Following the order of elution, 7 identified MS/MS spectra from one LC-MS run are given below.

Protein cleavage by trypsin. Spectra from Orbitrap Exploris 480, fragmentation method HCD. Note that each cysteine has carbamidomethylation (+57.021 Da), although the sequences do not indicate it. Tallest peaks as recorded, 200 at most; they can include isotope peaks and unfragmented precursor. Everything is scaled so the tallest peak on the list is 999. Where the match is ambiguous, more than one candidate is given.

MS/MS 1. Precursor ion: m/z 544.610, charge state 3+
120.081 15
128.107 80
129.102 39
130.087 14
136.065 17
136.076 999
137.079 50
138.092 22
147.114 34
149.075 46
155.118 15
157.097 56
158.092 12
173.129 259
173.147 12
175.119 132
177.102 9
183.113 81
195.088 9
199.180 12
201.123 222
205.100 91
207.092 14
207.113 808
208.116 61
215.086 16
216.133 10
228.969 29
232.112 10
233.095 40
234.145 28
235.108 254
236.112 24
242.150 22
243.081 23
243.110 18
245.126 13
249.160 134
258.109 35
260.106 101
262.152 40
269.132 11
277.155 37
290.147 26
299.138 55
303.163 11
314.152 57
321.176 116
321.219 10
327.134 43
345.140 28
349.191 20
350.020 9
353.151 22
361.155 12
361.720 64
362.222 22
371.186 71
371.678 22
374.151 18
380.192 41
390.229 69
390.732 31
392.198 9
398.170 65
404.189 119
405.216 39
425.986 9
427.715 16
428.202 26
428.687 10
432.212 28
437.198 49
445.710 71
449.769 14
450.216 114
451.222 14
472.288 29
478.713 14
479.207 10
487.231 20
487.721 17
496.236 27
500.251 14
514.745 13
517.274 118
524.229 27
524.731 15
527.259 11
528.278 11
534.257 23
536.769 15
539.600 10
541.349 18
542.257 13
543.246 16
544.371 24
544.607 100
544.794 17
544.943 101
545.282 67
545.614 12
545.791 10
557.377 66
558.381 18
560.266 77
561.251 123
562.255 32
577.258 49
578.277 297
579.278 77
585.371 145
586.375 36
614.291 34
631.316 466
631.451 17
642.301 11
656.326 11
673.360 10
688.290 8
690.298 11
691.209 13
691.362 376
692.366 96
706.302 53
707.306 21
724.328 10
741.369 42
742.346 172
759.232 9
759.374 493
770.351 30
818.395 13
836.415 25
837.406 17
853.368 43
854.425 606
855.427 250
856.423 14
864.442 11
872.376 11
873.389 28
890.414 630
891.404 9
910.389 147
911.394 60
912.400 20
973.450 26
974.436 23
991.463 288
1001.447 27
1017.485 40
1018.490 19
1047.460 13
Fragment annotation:
- 120.081: imm F
- 158.092: y1-NH3+
- 175.119: y1+
- 245.126: y2-NH3+
- 262.152: y2+
- 345.140: y6-NH3++
- 361.720: b6++
- 362.222: b6++ M+1
- 390.229: b7++
- 390.732: b7++ M+1
- 472.288: b4+
- 524.229: y9++
- 524.731: y9++ M+1
- 544.607: precursor+++
- 544.943: precursor+++ M+1
- 545.282: precursor+++ M+2
- 545.614: precursor+++ M+3
- 557.377: a5+
- 558.381: a5+ M+1
- 577.258: y5+
- 585.371: b5+
- 586.375: b5+ M+1
- 688.290: y6-H2O+
- 706.302: y6+
- 707.306: y6+ M+1
- 853.368: y7+
- 910.389: y8+
- 911.394: y8+ M+1
- 912.400: y8+ M+2
Peptide call: RLTTIHGFEGEESR
Match probability: 90%
Not ruled out: n/a

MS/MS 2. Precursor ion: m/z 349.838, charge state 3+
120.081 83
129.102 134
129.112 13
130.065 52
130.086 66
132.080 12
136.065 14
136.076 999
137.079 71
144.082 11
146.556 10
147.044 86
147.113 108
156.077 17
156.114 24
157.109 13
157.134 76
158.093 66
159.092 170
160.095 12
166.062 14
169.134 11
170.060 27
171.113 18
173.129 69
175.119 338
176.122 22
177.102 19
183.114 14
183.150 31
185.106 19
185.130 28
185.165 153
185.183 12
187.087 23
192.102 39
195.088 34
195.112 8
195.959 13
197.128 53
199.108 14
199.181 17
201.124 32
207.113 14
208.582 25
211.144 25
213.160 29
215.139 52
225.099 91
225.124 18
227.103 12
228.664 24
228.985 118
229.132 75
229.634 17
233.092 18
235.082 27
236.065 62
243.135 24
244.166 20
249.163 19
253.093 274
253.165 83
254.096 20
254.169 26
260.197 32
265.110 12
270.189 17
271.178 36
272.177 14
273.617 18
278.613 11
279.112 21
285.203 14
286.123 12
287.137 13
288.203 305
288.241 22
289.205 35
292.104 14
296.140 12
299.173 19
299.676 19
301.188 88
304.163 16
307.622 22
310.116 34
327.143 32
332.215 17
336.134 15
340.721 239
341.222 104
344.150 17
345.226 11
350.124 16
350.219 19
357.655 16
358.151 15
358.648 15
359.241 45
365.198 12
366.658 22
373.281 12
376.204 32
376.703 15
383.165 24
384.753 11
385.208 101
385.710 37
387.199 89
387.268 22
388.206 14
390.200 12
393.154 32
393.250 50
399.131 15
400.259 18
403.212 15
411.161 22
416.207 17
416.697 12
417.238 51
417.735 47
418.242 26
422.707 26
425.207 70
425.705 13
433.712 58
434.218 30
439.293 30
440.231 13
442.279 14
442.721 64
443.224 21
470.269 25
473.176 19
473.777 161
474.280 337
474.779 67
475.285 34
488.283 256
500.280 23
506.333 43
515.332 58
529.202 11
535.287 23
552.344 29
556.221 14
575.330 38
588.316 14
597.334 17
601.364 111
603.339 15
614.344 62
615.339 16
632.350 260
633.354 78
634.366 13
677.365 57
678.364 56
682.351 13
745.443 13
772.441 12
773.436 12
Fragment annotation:
- 129.112: imm R
- 136.076: imm Y
- 137.079: imm Y M+1
- 157.109: y1-H2O+
- 158.093: y1-NH3+
- 159.092: imm W
- 160.095: imm W M+1
- 175.119: y1+
- 176.122: y1+ M+1
- 195.088: int(HG)
- 208.582: b3++
- 225.099: int(DH-CO)
- 229.132: y3-NH3++
- 229.634: y3-NH3++ M+1
- 253.093: int(DH)
- 254.096: int(DH) M+1
- 271.178: y2-NH3+
- 278.613: b5-H2O++
- 288.203: y2+
- 289.205: y2+ M+1
- 310.116: int(DHG)
- 376.204: y6-H2O++
- 376.703: y6-H2O++ M+1
- 385.208: y6++
- 385.710: y6++ M+1
- 411.161: int(DHGT)
- 433.712: y7-H2O++
- 442.721: y7++
- 443.224: y7++ M+1
- 473.176: b4+
- 474.280: y3+
- 475.285: y3+ M+1
- 556.221: b5-H2O+
- 575.330: y4+
- 614.344: y5-H2O+
- 632.350: y5+
- 633.354: y5+ M+1
Peptide call: YDHGTWLR
Match probability: 99%
Not ruled out: n/a

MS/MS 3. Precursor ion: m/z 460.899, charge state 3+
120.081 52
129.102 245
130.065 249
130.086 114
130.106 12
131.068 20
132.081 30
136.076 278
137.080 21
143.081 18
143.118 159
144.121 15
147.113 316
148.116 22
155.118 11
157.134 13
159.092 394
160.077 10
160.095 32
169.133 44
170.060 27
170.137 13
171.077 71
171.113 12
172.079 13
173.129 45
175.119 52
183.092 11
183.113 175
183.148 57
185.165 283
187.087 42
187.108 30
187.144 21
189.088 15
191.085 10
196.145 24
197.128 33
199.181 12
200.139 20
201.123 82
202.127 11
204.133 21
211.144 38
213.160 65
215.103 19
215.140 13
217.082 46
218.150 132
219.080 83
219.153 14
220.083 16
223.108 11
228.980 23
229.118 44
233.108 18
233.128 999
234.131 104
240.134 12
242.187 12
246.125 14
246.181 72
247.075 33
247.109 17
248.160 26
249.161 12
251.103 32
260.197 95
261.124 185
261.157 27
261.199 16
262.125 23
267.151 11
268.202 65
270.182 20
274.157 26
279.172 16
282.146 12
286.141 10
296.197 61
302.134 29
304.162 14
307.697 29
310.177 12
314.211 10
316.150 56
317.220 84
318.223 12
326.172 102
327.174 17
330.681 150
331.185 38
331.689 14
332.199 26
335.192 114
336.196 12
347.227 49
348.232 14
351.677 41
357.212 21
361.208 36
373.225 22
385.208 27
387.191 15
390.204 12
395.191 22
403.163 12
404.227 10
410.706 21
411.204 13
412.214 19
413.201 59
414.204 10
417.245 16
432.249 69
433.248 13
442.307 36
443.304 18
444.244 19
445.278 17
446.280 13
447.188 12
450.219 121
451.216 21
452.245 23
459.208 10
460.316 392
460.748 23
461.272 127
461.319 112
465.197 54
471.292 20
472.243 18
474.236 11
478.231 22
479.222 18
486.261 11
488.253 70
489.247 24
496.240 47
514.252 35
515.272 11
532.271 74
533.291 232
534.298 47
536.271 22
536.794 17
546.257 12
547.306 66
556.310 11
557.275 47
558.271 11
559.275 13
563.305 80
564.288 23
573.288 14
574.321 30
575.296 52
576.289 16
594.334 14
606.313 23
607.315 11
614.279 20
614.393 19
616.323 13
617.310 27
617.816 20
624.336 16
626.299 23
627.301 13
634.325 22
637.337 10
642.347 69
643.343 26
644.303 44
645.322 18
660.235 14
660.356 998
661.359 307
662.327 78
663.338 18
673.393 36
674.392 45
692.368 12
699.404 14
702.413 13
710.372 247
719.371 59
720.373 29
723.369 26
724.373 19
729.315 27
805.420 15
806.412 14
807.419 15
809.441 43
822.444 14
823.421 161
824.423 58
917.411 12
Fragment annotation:
- 129.102: y1-H2O+
- 130.086: y1-NH3+
- 130.106: y1-H2O+ M+1
- 147.113: y1+
- 148.116: y1+ M+1
- 159.092: imm W
- 160.095: imm W M+1
- 200.139: y2-H2O+
- 201.123: y2-NH3+
- 202.127: y2-NH3+ M+1
- 218.150: y2+
- 219.153: y2+ M+1
- 267.151: y5++
- 317.220: y3+
- 318.223: y3+ M+1
- 351.677: y6-NH3++
- 410.706: y7++
- 411.204: y7++ M+1
- 432.249: y4+
- 433.248: y4+ M+1
- 474.236: b4+
- 533.291: y5+
- 534.298: y5+ M+1
- 616.323: y11-H2O++
- 634.325: a6+
- 644.303: b6-H2O+
- 662.327: b6+
- 719.371: y6+
- 720.373: y6+ M+1
Peptide call: MKVDSTWTDVAK
Match probability: 99%
Not ruled out: n/a

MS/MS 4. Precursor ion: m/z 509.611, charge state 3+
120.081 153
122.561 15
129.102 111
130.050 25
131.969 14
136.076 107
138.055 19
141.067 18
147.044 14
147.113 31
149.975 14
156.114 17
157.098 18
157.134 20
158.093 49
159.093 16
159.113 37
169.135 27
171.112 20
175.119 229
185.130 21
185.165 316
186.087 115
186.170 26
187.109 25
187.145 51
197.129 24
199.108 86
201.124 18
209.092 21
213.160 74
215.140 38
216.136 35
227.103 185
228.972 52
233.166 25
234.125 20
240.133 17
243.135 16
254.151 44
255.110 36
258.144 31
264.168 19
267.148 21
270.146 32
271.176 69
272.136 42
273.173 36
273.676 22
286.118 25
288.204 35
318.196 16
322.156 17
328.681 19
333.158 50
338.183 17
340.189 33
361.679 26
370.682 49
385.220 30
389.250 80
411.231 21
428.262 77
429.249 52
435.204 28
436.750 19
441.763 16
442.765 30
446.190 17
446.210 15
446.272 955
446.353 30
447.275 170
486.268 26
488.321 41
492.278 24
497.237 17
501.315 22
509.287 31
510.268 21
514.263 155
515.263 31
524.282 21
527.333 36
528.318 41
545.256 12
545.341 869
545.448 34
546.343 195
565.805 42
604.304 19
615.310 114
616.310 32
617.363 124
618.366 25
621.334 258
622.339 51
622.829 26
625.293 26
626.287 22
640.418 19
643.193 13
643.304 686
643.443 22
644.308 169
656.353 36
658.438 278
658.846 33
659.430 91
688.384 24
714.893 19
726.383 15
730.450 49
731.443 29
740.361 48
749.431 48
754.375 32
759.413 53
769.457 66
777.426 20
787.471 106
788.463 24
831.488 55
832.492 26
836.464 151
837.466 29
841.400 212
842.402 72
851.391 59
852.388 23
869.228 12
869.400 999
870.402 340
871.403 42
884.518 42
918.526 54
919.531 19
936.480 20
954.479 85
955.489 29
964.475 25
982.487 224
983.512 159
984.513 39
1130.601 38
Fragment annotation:
- 129.102: int(VG-CO)
- 157.098: int(VG)
- 158.093: y1-NH3+
- 175.119: y1+
- 185.165: int(IV-CO)
- 186.170: int(IV-CO) M+1
- 187.145: int(TI-CO)
- 197.129: int(TI-H2O)
- 199.108: int(EP-CO)
- 209.092: int(EP-H2O)
- 213.160: int(IV)
- 215.140: int(TI)
- 227.103: int(EP)
- 240.133: int(VGT-H2O)
- 243.135: int(LE)
- 255.110: b2-NH3+
- 258.144: int(VGT)
- 264.168: y5-H2O++
- 271.176: y2-NH3+
- 272.136: b2+
- 273.173: y5++
- 273.676: y5++ M+1
- 288.204: y2+
- 322.156: b5++
- 340.189: int(PEI)
- 361.679: b6-H2O++
- 370.682: b6++
- 385.220: b3+
- 389.250: y3+
- 428.262: y4-H2O+
- 429.249: y4-NH3+
- 435.204: b7++
- 442.765: y8++
- 446.272: y4+
- 447.275: y4+ M+1
- 486.268: a4+
- 497.237: b4-NH3+
- 514.263: b4+
- 515.263: b4+ M+1
- 527.333: y5-H2O+
- 528.318: y5-NH3+
- 545.341: y5+
- 546.343: y5+ M+1
- 615.310: a5+
- 616.310: a5+ M+1
- 625.293: b5-H2O+
- 626.287: b5-NH3+
- 640.418: y6-H2O+
- 643.304: b5+
- 644.308: b5+ M+1
- 740.361: b6+
- 769.457: y7-H2O+
- 787.471: y7+
- 841.400: a7+
- 842.402: a7+ M+1
- 851.391: b7-H2O+
- 852.388: b7-H2O+ M+1
- 869.400: b7+
- 870.402: b7+ M+1
- 871.403: b7+ M+2
- 884.518: y8+
- 964.475: b8-H2O+
- 982.487: b8+
Peptide call: DRLEEPEIVGTIR
Match probability: 99%
Not ruled out: n/a

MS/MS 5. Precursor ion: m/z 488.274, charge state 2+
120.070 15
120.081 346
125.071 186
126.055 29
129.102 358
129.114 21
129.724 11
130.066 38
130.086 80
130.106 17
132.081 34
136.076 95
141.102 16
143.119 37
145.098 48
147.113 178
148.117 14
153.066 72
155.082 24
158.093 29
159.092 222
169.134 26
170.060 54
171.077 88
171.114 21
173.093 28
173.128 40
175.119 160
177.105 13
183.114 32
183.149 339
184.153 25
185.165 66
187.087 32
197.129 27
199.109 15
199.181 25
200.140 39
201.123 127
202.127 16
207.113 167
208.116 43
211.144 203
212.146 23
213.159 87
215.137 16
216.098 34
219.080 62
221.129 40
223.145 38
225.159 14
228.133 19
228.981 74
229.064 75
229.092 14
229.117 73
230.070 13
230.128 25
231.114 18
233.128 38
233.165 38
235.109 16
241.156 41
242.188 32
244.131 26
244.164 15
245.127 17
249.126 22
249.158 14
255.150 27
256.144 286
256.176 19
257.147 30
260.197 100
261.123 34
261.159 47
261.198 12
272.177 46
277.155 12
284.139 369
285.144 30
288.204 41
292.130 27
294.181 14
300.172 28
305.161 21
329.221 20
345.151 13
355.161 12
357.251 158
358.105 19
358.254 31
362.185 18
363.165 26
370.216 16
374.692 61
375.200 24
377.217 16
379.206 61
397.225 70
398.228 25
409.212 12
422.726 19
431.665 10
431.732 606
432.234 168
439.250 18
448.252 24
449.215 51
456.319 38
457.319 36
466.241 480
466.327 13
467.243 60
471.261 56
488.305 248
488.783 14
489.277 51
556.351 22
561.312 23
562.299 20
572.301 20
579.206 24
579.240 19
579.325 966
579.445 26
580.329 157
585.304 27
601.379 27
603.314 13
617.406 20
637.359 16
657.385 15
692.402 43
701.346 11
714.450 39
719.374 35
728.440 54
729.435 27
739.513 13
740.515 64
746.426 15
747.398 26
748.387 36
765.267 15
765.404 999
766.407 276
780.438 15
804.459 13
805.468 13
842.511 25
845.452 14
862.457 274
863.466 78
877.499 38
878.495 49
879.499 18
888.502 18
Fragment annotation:
- 120.081: imm F
- 129.114: imm R
- 158.093: y1-NH3+
- 159.092: imm W
- 173.128: int(LS-CO)
- 175.119: y1+
- 183.114: int(LS-H2O)
- 183.149: a2+
- 184.153: a2+ M+1
- 201.123: int(LS)
- 202.127: int(LS) M+1
- 211.144: b2+
- 212.146: b2+ M+1
- 256.144: int(PW-CO)
- 257.147: int(PW-CO) M+1
- 272.177: int(WL-CO)
- 284.139: int(PW)
- 285.144: int(PW) M+1
- 292.130: int(SGF)
- 300.172: int(WL)
- 305.161: y2-NH3+
- 362.185: y3-NH3+
- 374.692: y6-NH3++
- 379.206: y3+
- 397.225: b3+
- 398.228: b3+ M+1
- 422.726: y7-H2O++
- 431.732: y7++
- 432.234: y7++ M+1
- 449.215: y4-NH3+
- 466.241: y4+
- 467.243: y4+ M+1
- 561.312: y5-H2O+
- 562.299: y5-NH3+
- 579.325: y5+
- 580.329: y5+ M+1
- 747.398: y6-H2O+
- 765.404: y6+
- 766.407: y6+ M+1
- 862.457: y7+
- 863.466: y7+ M+1
Peptide call: LPWLSGFR
Match probability: 99%
Not ruled out: n/a

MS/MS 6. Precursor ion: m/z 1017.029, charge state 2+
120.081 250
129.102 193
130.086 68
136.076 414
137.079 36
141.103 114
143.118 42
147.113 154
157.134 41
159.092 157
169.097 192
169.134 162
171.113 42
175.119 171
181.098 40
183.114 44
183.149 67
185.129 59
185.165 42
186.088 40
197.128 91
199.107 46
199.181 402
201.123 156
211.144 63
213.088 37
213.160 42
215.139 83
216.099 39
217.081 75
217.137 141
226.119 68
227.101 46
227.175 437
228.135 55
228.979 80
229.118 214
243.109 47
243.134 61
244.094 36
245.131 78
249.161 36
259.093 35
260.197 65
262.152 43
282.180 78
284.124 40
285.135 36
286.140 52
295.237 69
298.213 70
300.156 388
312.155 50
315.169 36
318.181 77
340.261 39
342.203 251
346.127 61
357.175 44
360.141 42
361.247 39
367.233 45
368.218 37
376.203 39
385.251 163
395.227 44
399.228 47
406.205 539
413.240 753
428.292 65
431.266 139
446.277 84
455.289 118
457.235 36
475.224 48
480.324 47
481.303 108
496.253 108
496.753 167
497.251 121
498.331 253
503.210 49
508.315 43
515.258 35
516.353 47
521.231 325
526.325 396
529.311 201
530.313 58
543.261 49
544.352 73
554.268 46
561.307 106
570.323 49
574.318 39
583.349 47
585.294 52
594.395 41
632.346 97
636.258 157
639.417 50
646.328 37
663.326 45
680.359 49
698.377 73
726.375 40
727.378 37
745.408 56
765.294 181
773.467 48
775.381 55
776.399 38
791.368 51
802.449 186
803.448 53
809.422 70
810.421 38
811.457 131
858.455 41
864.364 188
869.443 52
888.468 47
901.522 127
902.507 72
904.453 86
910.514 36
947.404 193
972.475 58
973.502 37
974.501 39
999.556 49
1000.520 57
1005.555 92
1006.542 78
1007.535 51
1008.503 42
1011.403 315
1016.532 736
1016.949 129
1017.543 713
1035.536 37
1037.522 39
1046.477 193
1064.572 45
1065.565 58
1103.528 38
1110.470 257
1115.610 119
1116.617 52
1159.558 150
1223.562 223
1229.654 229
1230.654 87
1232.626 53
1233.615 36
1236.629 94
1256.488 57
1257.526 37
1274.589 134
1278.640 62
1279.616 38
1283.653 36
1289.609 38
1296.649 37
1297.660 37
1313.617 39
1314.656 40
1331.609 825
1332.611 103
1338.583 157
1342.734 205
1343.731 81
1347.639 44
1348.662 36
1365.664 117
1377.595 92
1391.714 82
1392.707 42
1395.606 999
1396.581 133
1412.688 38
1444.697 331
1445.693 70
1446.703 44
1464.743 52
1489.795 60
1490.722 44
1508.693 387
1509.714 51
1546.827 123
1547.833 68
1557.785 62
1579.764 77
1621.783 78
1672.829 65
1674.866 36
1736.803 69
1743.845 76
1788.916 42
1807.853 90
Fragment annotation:
- 120.081: imm F
- 129.102: y1-H2O+
- 130.086: y1-NH3+
- 147.113: y1+
- 159.092: imm W
- 217.137: a2+
- 245.131: b2+
- 260.197: y2+
- 446.277: y3+
- 561.307: y4+
- 632.346: y5+
- 745.408: y13++
- 802.449: y7+
- 803.448: y7+ M+1
- 901.522: y8+
- 1115.610: y10+
- 1116.617: y10+ M+1
- 1229.654: y11+
- 1230.654: y11+ M+1
- 1342.734: y12+
- 1343.731: y12+ M+1
- 1489.795: y13+
- 1546.827: y14+
- 1547.833: y14+ M+1
- 1674.866: y15+
- 1788.916: y17+
Peptide call: LMGGQGFLNVDVGLADWLK
Match probability: 90%
Not ruled out: n/a

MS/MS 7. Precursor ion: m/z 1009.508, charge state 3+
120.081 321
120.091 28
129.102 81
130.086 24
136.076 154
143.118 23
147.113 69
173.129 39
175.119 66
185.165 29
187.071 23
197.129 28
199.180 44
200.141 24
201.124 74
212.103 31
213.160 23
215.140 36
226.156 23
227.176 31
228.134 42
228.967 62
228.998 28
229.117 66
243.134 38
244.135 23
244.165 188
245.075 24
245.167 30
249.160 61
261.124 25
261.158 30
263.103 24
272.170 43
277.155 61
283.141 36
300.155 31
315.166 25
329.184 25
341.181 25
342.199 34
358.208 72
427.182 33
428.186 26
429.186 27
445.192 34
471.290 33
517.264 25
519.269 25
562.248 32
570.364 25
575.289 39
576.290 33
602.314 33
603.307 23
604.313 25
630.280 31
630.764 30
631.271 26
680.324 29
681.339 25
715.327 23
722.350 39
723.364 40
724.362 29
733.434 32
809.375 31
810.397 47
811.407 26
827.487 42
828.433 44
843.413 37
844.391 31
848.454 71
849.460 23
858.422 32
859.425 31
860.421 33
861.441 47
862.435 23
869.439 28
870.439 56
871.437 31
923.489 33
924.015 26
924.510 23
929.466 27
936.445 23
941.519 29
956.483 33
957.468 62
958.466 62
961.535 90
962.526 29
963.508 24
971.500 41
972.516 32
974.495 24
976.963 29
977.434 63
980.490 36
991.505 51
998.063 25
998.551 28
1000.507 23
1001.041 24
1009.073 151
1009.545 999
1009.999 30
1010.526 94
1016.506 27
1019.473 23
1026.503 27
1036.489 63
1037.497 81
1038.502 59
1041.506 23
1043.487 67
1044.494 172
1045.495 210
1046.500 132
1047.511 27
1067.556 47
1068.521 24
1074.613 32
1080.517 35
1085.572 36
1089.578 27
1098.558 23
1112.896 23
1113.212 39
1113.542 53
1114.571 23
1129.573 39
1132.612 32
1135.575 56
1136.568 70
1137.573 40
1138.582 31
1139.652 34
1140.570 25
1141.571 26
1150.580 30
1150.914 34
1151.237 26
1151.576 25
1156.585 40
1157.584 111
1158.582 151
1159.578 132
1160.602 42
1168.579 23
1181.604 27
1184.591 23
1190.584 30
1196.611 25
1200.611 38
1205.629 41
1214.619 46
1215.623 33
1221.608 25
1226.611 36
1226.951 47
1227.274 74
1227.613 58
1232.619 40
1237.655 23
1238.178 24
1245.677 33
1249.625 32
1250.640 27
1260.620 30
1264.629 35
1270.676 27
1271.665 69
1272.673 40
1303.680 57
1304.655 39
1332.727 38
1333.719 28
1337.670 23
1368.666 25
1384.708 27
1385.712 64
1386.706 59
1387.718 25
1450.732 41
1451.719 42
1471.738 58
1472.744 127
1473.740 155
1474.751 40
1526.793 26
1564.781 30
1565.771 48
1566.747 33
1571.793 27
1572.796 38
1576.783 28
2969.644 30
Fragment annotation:
- 120.081: imm F
- 129.102: y1-H2O+
- 130.086: y1-NH3+
- 136.076: imm Y
- 147.113: y1+
- 226.156: y2-H2O+
- 244.165: y2+
- 245.167: y2+ M+1
- 249.160: a2+
- 277.155: b2+
- 341.181: y3-NH3+
- 358.208: y3+
- 471.290: y4+
- 570.364: y5+
- 733.434: y6+
- 828.433: b7+
- 848.454: y7+
- 849.460: y7+ M+1
- 923.489: b8-H2O+
- 941.519: b8+
- 961.535: y8+
- 971.500: y17++
- 976.963: b18++
- 1067.556: b10-H2O+
- 1074.613: y9+
- 1085.572: b10+
- 1141.571: y21-H2O++
- 1150.580: y21++
- 1214.619: b11-H2O+
- 1215.623: b11-H2O+ M+1
- 1232.619: b11+
- 1245.677: y11+
- 1303.680: b12+
- 1332.727: y12+
- 1333.719: y12+ M+1
- 1450.732: b13+
- 1565.771: b14+
- 1576.783: y14+
Peptide call: IYLAEHTIGSFAFDESGNLLDYVLNPK
Match probability: 99%
Not ruled out: n/a